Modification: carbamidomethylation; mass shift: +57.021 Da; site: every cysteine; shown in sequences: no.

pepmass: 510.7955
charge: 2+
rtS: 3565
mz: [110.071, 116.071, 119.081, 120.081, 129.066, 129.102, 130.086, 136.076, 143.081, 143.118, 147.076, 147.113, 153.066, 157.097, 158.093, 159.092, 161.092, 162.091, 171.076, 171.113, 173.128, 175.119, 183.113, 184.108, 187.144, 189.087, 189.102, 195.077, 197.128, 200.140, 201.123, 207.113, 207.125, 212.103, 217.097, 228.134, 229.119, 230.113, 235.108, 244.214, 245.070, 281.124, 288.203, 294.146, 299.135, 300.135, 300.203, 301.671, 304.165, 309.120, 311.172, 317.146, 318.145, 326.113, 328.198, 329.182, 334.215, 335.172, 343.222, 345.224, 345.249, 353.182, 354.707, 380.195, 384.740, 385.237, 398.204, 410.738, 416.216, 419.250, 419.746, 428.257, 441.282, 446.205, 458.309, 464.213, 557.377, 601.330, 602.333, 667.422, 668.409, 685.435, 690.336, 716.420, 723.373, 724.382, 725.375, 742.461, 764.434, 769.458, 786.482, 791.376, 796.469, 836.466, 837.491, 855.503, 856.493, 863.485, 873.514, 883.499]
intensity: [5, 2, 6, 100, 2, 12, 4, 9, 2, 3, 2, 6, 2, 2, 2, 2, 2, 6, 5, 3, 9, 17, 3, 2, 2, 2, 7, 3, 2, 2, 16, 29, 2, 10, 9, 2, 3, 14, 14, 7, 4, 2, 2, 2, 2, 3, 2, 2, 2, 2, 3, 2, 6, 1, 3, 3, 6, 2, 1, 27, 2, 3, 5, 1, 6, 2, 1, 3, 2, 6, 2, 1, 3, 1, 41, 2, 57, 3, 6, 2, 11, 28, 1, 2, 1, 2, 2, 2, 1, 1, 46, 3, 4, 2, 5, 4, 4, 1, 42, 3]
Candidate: FSTQVLGIR [0.99]
PTMs: none
Mass error: +0.1 ppm
Matched intensity: 71%
Cleavages seen: 8 of 8
Source protein: Papain family cysteine protease domain containing protein (EHI_010340, C4LYT1)
Species: Entamoeba histolytica
Observed mass: 1019.576 Da
Order not shown by the fragments: none
Matched peaks:
- F immonium, 120.081
- internal LG-CO, 143.118
- y1-NH3, 158.093
- internal ST-CO, 161.092
- internal ST-H2O, 171.076
- internal LG, 171.113
- y1, 175.119
- internal ST, 189.087
- internal QV-CO, 200.140
- a2, 207.113
- internal TQ-H2O, 212.103
- b2-H2O, 217.097
- internal QV, 228.134
- internal TQ, 230.113
- b2, 235.108
- y2, 288.203
- internal STQ-H2O, 299.135
- internal TQV-H2O, 311.172
- internal STQ, 317.146
- b3-H2O, 318.145
- y3-NH3, 328.198
- internal TQV, 329.182
- y6++, 343.222
- y3, 345.224
- y7-H2O++, 384.740
- internal STQV, 416.216
- y8-H2O++, 428.257
- y4-NH3, 441.282
- b4-H2O, 446.205
- y4, 458.309
- b4, 464.213
- y5, 557.377
- y6-NH3, 668.409
- y6, 685.435
- y7-NH3, 769.458
- y7, 786.482
- y8-H2O, 855.503
- y8-NH3, 856.493
- y8, 873.514

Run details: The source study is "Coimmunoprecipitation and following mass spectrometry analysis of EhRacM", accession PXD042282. Sample organism: Entamoeba histolytica HM-1:IMSS. Sample conditions: strain: HM-1:IMSS; material: trophozoites; genotype: HA-EhRacM overexpression; treatment: DSP crosslinking; medium: BIS medium; extract: anti-HA co-immunoprecipitation eluate. The digest was prepared with trypsin. The peptides were measured on Orbitrap Fusion Lumos.